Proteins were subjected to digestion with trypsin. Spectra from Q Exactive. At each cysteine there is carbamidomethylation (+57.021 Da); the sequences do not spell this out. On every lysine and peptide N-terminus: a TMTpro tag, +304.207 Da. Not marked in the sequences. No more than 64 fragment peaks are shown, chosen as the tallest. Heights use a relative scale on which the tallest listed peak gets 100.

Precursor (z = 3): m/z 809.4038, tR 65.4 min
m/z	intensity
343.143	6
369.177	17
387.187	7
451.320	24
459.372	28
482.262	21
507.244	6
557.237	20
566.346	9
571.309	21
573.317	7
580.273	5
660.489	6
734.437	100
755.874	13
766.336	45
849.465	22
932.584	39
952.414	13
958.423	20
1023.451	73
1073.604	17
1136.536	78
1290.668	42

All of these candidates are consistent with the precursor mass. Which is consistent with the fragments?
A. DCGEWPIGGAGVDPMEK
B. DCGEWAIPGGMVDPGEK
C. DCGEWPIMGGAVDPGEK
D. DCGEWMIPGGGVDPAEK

It is B, DCGEWAIPGGMVDPGEK.

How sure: very high, 99%
Peak annotations:
343.143  int. PGGM
369.177  int. VDPG
451.320  y1
557.237  int. PGGMVD
580.273  b2
734.437  y4
766.336  b4
849.465  y5
952.414  b5
1023.451  b6
1136.536  b7
1290.668  y10